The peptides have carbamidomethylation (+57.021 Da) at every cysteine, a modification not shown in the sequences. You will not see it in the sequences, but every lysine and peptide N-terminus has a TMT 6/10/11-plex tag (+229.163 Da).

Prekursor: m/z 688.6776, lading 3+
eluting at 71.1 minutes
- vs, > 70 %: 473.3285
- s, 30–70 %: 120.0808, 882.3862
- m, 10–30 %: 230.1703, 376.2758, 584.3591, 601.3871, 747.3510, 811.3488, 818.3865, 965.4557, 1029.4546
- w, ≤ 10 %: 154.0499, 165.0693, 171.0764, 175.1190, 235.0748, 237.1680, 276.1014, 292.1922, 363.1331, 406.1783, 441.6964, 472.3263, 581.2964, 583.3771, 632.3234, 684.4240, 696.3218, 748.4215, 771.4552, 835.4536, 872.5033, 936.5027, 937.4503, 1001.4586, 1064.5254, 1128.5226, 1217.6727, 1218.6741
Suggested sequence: M(ox)GFDDAFVTSM(ox)QPK
Certainty: firm
Error: +0.0 ppm; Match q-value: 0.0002; Neutral mass: 2063.011 Da
Peak identities: 120.0808 imm F, 230.1703 whole tag, 235.0748 SM(ox) internal, 237.1680 y2^2, 276.1014 M(ox)Q internal, 363.1331 SM(ox)Q internal, 376.2758 y1, 473.3285 y2, 581.2964 b3, 583.3771 y3-H2O, 584.3591 y3-NH3, 601.3871 y3, 632.3234 b4-CH4SO, 684.4240 y4-CH4SO, 696.3218 b4, 747.3510 b5-CH4SO, 748.4215 y4, 771.4552 y5-CH4SO, 811.3488 b5, 818.3865 b6-CH4SO, 835.4536 y5, 872.5033 y6-CH4SO, 882.3862 b6, 936.5027 y6, 965.4557 b7-CH4SO, 1001.4586 a7, 1029.4546 b7, 1064.5254 b8-CH4SO, 1128.5226 b8

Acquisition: The sample derives from Synechococcus elongatus PCC 7942 = FACHB-805. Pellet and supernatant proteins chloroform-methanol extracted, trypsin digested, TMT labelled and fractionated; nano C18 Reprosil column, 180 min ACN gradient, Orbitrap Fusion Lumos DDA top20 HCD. The sample: strain: PCC 7942; time: dawn; extract: soluble supernatant fraction. Proteins were proteolysed with trypsin. These are HCD spectra acquired on Orbitrap Fusion Lumos.